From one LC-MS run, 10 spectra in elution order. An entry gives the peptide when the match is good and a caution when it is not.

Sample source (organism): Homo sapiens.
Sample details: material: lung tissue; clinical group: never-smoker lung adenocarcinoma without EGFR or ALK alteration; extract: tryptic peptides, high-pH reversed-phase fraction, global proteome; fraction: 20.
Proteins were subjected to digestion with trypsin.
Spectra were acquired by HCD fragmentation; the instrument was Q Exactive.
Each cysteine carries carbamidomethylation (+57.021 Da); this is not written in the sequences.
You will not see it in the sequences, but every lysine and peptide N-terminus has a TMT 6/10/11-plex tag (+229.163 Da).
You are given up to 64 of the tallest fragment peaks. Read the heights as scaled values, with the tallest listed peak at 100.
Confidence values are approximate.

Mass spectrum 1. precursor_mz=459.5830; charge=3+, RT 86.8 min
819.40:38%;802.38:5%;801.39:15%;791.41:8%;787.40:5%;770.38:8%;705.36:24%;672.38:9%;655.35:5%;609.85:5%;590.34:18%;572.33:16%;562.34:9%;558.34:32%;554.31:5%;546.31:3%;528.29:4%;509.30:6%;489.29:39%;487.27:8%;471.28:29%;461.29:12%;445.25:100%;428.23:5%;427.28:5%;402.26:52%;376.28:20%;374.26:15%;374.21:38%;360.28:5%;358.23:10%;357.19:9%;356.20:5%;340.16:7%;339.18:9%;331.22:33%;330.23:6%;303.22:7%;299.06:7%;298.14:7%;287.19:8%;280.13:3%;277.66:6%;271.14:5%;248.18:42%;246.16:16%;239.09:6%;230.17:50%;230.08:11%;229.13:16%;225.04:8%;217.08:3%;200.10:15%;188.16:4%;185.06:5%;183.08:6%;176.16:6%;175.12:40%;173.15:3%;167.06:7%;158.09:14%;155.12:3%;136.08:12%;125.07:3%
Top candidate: TASTN[Deamidated]NIAQAR
Certainty: 99%
Peak annotations: 175.12 is y1+ +R, 246.16 is y2+ +A, 374.21 is y3+ +Q, 445.25 is y4+ +A, 558.34 is y5+ +I, 672.38 is y6+ +N, 787.40 is y7+ +N[Deamidated], 331.22 is b1+ +T, 402.26 is b2+ +A, 489.29 is b3+ +S, 590.34 is b4+ +T, 705.36 is b5+ +N[Deamidated], 819.40 is b6+ +N, 158.09 is y1-NH3+, 229.13 is y2-NH3+, 356.20 is y3-H2O+, 357.19 is y3-NH3+, 428.23 is y4-NH3+, 655.35 is y6-NH3+, 770.38 is y7-NH3+, 471.28 is b3-H2O+, 572.33 is b4-H2O+, 801.39 is b6-H2O+, 802.38 is b6-NH3+, 303.22 is a1+, 374.26 is a2+, 461.29 is a3+, 562.34 is a4+, 791.41 is a6+, 200.10 is internal AQ, 217.08 is internal TN[Deamidated], 230.08 is internal N[Deamidated]N, 271.14 is internal AQA, 230.17 is tag ion

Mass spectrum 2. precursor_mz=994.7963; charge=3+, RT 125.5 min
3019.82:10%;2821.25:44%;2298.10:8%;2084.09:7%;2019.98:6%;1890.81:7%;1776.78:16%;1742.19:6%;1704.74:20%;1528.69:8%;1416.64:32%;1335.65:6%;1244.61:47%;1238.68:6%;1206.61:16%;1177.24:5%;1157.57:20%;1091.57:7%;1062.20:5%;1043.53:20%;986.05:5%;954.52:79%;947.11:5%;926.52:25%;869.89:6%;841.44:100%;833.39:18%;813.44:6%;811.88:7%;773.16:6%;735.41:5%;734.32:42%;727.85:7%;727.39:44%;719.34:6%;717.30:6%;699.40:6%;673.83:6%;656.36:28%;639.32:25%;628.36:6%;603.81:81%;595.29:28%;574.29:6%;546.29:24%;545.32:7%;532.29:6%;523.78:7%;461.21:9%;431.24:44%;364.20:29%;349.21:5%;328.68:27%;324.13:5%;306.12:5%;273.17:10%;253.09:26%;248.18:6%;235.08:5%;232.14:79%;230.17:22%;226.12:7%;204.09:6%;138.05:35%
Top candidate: SGGPQANLHDACQGDSGGPLVCLNDGR selected as M+1
Certainty: 99%
Peak annotations: 232.14 is y2+ +GR, 461.21 is y4+ +ND, 574.29 is y5+ +L, 734.32 is y6+ +C, 833.39 is y7+ +V, 1043.53 is y9+ +PL, 1157.57 is y11+ +GG, 1244.61 is y12+ +S, 1416.64 is y14+ +GD, 1704.74 is y16+ +CQ, 1890.81 is y18+ +DA, 431.24 is b3+ +SGG, 656.36 is b5+ +PQ, 727.39 is b6+ +A, 841.44 is b7+ +N, 954.52 is b8+ +L, 1091.57 is b9+ +H, 546.29 is b9++, 1206.61 is b10+ +D, 603.81 is b10++, 639.32 is b11++ +A, 719.34 is b12++ +C, 811.88 is b14++ +QG, 717.30 is y6-NH3+, 595.29 is b10-NH3++, 628.36 is a5+, 699.40 is a6+, 813.44 is a7+, 926.52 is a8+, 226.12 is internal PQ, 253.09 is internal HD, 324.13 is internal HDA, 230.17 is tag ion

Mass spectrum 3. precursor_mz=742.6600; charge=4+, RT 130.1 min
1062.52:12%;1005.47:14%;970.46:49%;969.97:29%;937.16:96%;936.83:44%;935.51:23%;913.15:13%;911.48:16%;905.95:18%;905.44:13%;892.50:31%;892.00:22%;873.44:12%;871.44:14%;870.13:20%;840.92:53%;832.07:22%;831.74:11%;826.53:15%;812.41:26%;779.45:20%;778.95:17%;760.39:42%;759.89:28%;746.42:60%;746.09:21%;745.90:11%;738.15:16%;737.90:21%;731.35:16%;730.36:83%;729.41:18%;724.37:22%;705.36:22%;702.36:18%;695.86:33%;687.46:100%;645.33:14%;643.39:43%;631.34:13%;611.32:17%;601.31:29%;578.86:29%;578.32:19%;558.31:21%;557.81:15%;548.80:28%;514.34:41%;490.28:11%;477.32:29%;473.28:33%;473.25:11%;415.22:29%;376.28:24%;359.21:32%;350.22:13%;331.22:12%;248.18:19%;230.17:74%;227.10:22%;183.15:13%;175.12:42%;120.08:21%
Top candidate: ENQEPLRSPEVGDEEALRPLTK selected as M+2
Certainty: 99%
Peak annotations: 376.28 is y1+ +K, 477.32 is y2+ +T, 687.46 is y4+ +PL, 514.34 is y7++ +ALR, 578.86 is y8++ +E, 643.39 is y9++ +E, 729.41 is y11++ +GD, 778.95 is y12++ +V, 935.51 is y15++ +SPE, 746.09 is y18+++ +PLR, 359.21 is b1+ +E, 473.25 is b2+ +N, 601.31 is b3+ +Q, 730.36 is b4+ +E, 548.80 is b7++ +PLR, 705.36 is b10++ +SPE, 840.92 is b13++ +VGD, 905.44 is b14++ +E, 969.97 is b15++ +E, 760.39 is b18+++ +ALR, 826.53 is y5-NH3+, 745.90 is b11-H2O++, 331.22 is a1+, 702.36 is a4+, 737.90 is p-NH3++++, 227.10 is internal EP, 230.17 is tag ion, 738.15 is p-NH3++++ M+1, 746.42 is y18+++ M+1, 779.45 is y12++ M+1, 905.95 is b14++ M+1, 970.46 is b15++ M+1

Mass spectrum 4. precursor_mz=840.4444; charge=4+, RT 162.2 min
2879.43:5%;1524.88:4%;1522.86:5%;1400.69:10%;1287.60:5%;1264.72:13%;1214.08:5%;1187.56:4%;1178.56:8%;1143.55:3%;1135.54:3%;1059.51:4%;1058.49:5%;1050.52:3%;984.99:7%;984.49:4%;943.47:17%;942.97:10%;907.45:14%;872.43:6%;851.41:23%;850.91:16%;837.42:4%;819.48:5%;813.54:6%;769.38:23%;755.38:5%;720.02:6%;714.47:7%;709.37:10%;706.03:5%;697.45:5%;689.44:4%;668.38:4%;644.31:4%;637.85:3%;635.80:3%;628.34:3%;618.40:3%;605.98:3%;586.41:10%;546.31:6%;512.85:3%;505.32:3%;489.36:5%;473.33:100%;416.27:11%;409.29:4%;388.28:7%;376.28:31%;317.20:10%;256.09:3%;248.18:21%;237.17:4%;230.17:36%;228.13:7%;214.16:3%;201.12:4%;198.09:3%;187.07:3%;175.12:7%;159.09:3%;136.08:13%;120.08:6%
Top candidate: TGASYYGEQTLHYIATNGESAVVQLPK selected as M+3
Certainty: 75%
Competing matches: TGASYYGEQTLHYIATN[Deamidated]GESAVVQLPK selected as M+2 [25%]
Peak annotations for the first candidate: 376.28 is y1+ +K, 473.33 is y2+ +P, 237.17 is y2++, 586.41 is y3+ +L, 714.47 is y4+ +Q, 813.54 is y5+ +V, 546.31 is b4+, 709.37 is b5+ +Y, 872.43 is b6+ +Y, 1058.49 is b8+ +GE, 1287.60 is b10+ +QT, 1400.69 is b11+ +L, 769.38 is b12++ +H, 850.91 is b13++ +Y, 907.45 is b14++ +I, 942.97 is b15++ +A, 1050.52 is b17++ +TN, 1143.55 is b19++ +GE, 697.45 is y4-NH3+, 819.48 is y14-H2O++, 984.49 is b16-H2O++, 1178.56 is b20-NH3++, 187.07 is internal GE, 228.13 is internal VQ, 136.08 is immonium Y, 230.17 is tag ion, 851.41 is b13++ M+1, 943.47 is b15++ M+1, 984.99 is b16-H2O++ M+1

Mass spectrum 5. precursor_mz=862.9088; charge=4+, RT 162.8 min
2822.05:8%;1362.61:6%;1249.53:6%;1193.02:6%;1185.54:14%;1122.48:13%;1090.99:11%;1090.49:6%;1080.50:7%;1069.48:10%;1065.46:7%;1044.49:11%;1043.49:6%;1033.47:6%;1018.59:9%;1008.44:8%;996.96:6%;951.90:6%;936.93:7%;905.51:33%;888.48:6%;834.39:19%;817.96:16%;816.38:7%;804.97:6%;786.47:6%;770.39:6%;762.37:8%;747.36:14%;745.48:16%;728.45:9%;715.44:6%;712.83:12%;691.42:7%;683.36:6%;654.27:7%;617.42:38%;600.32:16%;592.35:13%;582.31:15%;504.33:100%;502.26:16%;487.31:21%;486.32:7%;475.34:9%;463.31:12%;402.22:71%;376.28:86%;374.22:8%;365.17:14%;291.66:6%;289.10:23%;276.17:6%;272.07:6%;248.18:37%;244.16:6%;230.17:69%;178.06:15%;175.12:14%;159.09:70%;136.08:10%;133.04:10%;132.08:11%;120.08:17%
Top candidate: GDPTM[Oxidation]SWNDINCEHLNNWICQIQK selected as M+1
Certainty: 75%
Competing matches: GDPTM[Oxidation]SWNDINCEHLNN[Deamidated]WICQIQK [15%]
Peak annotations for the first candidate: 376.28 is y1+ +K, 504.33 is y2+ +Q, 617.42 is y3+ +I, 745.48 is y4+ +Q, 905.51 is y5+ +C, 1018.59 is y6+ +I, 402.22 is b2+ +GD, 600.32 is b4+ +PT, 747.36 is b5+ +M[Oxidation], 834.39 is b6+ +S, 1249.53 is b9+ +WND, 1362.61 is b10+ +I, 951.90 is b14++, 1008.44 is b15++ +L, 1065.46 is b16++ +N, 1122.48 is b17++ +N, 486.32 is y2-H2O+, 487.31 is y2-NH3+, 244.16 is y2-NH3++, 728.45 is y4-NH3+, 888.48 is y5-NH3+, 582.31 is b4-H2O+, 683.36 is b5-CH4SO+, 770.39 is b6-CH4SO+, 816.38 is b6-H2O+, 1185.54 is b9-CH4SO+, 374.22 is a2+, 289.10 is internal CQ, 133.04 is immonium C(cam), 159.09 is immonium W, 230.17 is tag ion

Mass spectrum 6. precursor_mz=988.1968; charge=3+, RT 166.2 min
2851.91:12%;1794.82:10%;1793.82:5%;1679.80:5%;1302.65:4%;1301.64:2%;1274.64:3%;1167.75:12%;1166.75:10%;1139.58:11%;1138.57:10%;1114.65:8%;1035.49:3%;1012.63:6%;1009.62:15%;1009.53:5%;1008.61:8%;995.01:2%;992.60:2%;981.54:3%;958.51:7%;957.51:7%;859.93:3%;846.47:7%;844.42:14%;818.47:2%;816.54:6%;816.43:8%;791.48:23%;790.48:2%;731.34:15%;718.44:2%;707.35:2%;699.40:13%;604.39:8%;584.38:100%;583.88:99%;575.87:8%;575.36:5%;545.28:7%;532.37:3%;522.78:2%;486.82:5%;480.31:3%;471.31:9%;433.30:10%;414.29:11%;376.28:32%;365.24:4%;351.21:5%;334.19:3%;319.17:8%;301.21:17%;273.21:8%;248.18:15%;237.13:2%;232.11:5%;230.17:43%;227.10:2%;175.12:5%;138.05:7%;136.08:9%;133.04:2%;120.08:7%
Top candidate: ALGNNFYEYYVDDPPRIVLDK selected as M+3
Certainty: 99%
Peak annotations: 376.28 is y1+ +K, 604.39 is y3+ +LD, 816.54 is y5+ +IV, 486.82 is y6++ +R, 1166.75 is y8+ +PP, 583.88 is y8++, 301.21 is b1+ +A, 414.29 is b2+ +L, 471.31 is b3+ +G, 699.40 is b5+ +NN, 846.47 is b6+ +F, 1009.53 is b7+ +Y, 1138.57 is b8+ +E, 1301.64 is b9+ +Y, 1793.82 is b13+, 575.36 is y8-NH3++, 273.21 is a1+, 818.47 is a6+, 981.54 is a7+, 351.21 is internal PPR, 120.08 is immonium F, 136.08 is immonium Y, 230.17 is tag ion, 575.87 is y8-NH3++ M+1, 584.38 is y8++ M+1, 1139.58 is b8+ M+1, 1167.75 is y8+ M+1, 1302.65 is b9+ M+1, 1794.82 is b13+ M+1

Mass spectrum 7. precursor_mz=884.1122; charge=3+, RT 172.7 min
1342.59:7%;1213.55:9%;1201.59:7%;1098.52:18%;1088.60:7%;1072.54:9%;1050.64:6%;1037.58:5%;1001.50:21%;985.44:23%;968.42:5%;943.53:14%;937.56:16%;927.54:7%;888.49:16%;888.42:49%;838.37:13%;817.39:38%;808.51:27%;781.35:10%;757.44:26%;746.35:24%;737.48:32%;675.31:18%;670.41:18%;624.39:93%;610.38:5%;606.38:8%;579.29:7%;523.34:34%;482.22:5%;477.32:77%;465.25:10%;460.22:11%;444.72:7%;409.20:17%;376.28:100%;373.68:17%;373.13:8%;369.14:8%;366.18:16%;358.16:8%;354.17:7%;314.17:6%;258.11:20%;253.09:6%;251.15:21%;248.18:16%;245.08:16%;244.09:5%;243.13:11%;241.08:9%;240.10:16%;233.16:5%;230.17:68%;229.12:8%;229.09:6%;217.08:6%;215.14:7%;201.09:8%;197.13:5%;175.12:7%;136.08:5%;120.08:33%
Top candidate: DDSQAAAIAENNNSIM[Oxidation]SFFK selected as M+3
Certainty: 95%
Peak annotations: 376.28 is y1+ +K, 523.34 is y2+ +F, 670.41 is y3+ +F, 757.44 is y4+ +S, 460.22 is b2+ +DD, 675.31 is b4+ +SQ, 746.35 is b5+ +A, 817.39 is b6+ +A, 1072.54 is b9+ +AIA, 1201.59 is b10+ +E, 314.17 is internal IAE, 120.08 is immonium F, 230.17 is tag ion

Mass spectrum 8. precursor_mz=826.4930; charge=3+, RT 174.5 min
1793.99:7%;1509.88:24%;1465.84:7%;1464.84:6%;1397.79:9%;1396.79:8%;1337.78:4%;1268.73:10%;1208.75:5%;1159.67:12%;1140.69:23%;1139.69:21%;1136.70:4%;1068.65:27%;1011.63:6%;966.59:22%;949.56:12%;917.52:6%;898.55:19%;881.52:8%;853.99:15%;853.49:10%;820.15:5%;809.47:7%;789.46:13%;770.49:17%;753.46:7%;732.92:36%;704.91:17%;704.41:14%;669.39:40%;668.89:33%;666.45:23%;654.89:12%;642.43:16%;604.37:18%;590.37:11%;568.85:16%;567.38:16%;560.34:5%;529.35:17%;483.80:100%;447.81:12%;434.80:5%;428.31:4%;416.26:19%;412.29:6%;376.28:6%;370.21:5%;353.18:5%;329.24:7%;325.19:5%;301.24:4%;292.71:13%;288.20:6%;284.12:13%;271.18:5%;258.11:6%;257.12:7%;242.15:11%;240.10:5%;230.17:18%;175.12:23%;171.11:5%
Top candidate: VVRVPADLGAEAGLQQLLGALR selected as M+2
Certainty: 99%
Peak annotations: 175.12 is y1+ +R, 288.20 is y2+ +L, 416.26 is y4+ +GA, 529.35 is y5+ +L, 642.43 is y6+ +L, 770.49 is y7+ +Q, 898.55 is y8+ +Q, 1011.63 is y9+ +L, 1068.65 is y10+ +G, 1139.69 is y11+ +A, 1268.73 is y12+ +E, 1396.79 is y14+ +GA, 1509.88 is y15+ +L, 329.24 is b1+ +V, 428.31 is b2+ +V, 292.71 is b3++ +R, 966.59 is b7+, 483.80 is b7++, 1136.70 is b9+ +LG, 568.85 is b9++, 604.37 is b10++ +A, 668.89 is b11++ +E, 704.41 is b12++ +A, 1464.84 is b13+ +G, 732.92 is b13++, 789.46 is b14++ +L, 853.49 is b15++ +Q, 917.52 is b16++ +Q, 271.18 is y2-NH3+, 753.46 is y7-NH3+, 881.52 is y8-NH3+, 567.38 is b3-NH3+, 666.45 is b4-NH3+, 949.56 is b7-NH3+, 560.34 is b9-NH3++, 301.24 is a1+, 820.15 is p-NH3+++, 171.11 is internal LG, 240.10 is internal GAE-H2O, 242.15 is internal LQ, 257.12 is internal QQ, 258.11 is internal GAE, 284.12 is internal PAD, 370.21 is internal LQQ, 230.17 is tag ion, 669.39 is b11++ M+1, 704.91 is b12++ M+1, 853.99 is b15++ M+1, 1140.69 is y11+ M+1, 1397.79 is y14+ M+1, 1465.84 is b13+ M+1

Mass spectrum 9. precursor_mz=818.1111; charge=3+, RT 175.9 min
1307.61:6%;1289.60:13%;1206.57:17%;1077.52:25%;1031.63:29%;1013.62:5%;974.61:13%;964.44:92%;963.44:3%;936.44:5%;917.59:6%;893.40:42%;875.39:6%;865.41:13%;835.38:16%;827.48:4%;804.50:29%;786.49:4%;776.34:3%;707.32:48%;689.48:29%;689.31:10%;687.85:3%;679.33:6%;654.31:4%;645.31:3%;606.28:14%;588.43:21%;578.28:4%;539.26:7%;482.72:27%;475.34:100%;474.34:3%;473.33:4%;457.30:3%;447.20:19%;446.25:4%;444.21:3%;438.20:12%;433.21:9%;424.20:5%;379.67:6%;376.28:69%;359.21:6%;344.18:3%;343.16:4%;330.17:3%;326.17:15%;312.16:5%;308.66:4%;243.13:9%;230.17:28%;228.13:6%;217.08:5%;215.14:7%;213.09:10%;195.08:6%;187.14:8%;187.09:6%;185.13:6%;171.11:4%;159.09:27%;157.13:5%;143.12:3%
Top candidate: ESCTWALETLGGLDTIVK selected as M+1
Certainty: 99%
Peak annotations: 376.28 is y1+ +K, 475.34 is y2+ +V, 588.43 is y3+ +I, 689.48 is y4+ +T, 804.50 is y5+ +D, 917.59 is y6+ +L, 974.61 is y7+ +G, 1031.63 is y8+ +G, 359.21 is b1+ +E, 446.25 is b2+ +S, 606.28 is b3+ +C, 707.32 is b4+ +T, 893.40 is b5+ +W, 964.44 is b6+ +A, 1077.52 is b7+ +L, 1206.57 is b8+ +E, 1307.61 is b9+ +T, 786.49 is y5-H2O+, 1013.62 is y8-H2O+, 689.31 is b4-H2O+, 875.39 is b5-H2O+, 1289.60 is b9-H2O+, 578.28 is a3+, 679.33 is a4+, 865.41 is a5+, 936.44 is a6+, 143.12 is internal LG-CO, 157.13 is internal AL-CO, 171.11 is internal LG, 185.13 is internal AL, 187.14 is internal TL-CO, 215.14 is internal TL, 217.08 is internal DT, 228.13 is internal LGG, 243.13 is internal LE, 312.16 is internal LDT-H2O, 326.17 is internal LET-H2O, 330.17 is internal LDT, 343.16 is internal GGLD, 344.18 is internal LET, 159.09 is immonium W, 230.17 is tag ion

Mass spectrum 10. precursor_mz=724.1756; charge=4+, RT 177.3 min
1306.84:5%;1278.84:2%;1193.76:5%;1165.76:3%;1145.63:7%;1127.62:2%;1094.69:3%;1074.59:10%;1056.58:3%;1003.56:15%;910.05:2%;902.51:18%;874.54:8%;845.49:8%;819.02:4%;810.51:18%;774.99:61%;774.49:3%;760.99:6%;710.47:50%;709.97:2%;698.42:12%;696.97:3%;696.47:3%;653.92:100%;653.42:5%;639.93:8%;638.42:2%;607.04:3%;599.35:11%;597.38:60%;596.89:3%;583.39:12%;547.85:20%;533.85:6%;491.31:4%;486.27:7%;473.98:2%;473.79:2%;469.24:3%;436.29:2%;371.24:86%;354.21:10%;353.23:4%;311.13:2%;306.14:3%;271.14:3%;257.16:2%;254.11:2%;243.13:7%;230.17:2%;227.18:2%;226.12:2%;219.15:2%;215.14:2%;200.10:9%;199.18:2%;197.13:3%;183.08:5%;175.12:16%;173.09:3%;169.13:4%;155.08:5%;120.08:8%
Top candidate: GVLRPGTALVLLEAQAATGFVIDPVR selected as M+1
Certainty: 99%
Peak annotations: 175.12 is y1+ +R, 371.24 is y3+ +PV, 486.27 is y4+ +D, 599.35 is y5+ +I, 698.42 is y6+ +V, 845.49 is y7+ +F, 902.51 is y8+ +G, 1003.56 is y9+ +T, 1074.59 is y10+ +A, 1145.63 is y11+ +A, 491.31 is b8++, 1094.69 is b9+ +L, 547.85 is b9++, 1193.76 is b10+ +V, 597.38 is b10++, 1306.84 is b11+ +L, 653.92 is b11++, 710.47 is b12++ +L, 774.99 is b13++ +E, 810.51 is b14++ +A, 874.54 is b15++ +Q, 910.05 is b16++ +A, 257.16 is y2-NH3+, 353.23 is y3-H2O+, 354.21 is y3-NH3+, 469.24 is y4-NH3+, 1056.58 is y10-H2O+, 1127.62 is y11-H2O+, 638.42 is b4-NH3+, 1165.76 is a10+, 1278.84 is a11+, 155.08 is internal PG, 169.13 is internal PV-CO, 173.09 is internal TA, 197.13 is internal PV, 199.18 is internal LL-CO, 200.10 is internal AQ, 215.14 is internal LE-CO, 227.18 is internal LL, 243.13 is internal LE, 271.14 is internal AQA, 306.14 is internal TGF, 120.08 is immonium F, 230.17 is tag ion